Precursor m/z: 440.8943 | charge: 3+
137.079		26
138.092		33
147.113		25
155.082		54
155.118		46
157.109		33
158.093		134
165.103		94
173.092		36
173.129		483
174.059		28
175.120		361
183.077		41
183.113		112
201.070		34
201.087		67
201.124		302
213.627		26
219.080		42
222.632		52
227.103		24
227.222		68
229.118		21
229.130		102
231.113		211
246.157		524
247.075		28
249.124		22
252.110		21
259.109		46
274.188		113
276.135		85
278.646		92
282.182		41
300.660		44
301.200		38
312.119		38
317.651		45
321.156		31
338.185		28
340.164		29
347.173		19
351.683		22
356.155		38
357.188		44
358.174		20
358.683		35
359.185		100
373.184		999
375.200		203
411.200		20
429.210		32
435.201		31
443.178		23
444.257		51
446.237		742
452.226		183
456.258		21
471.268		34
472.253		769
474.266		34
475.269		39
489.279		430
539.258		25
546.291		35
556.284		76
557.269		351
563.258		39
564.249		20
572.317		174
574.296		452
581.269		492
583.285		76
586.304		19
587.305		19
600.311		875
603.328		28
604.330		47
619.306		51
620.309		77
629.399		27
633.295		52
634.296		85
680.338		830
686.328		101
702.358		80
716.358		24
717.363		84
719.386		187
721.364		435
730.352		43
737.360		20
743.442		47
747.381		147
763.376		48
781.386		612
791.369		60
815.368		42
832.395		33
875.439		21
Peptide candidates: {"RTDVQFQAEAR": "99%"}
PTMs: none
Mass error: +2.2 ppm
Matched intensity: 55%
Bonds covered: 8 of 10
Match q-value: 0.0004
From protein: Vitellogenin 7 precursor (vtg7, A3KMS4)
Protein's organism: Danio rerio
Precursor neutral mass: 1319.661 Da
Annotation: y1 at 175.12; y2 at 246.16; y3 at 375.20; y4 at 446.24; y5 at 574.30; y6 at 721.36; b3 at 373.18; b4 at 472.25; b5 at 600.31; b5^2 at 300.66; b6 at 747.38; b7 at 875.44; y1-H2O at 157.11; y1-NH3 at 158.09; y2-NH3 at 229.13; y3-H2O at 357.19; y3-NH3 at 358.17; y4-NH3 at 429.21; y5-H2O at 556.28; y5-NH3 at 557.27; y5-H2O^2 at 278.65; y7-NH3 at 832.40; b3-NH3 at 356.16; b5-NH3 at 583.29; b6-NH3 at 730.35; a4 at 444.26; a5 at 572.32; a6 at 719.39; AE-CO internal at 173.09; AE-H2O internal at 183.08; AE internal at 201.09; QF internal at 276.14; FQA internal at 347.17

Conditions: Taxon: Danio rerio. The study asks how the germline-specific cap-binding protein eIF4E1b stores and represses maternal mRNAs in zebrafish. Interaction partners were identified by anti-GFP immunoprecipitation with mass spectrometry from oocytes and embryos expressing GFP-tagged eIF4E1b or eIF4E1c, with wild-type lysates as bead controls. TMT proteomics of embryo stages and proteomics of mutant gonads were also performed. The peptides result from digestion with trypsin. Precursor fragmentation: HCD.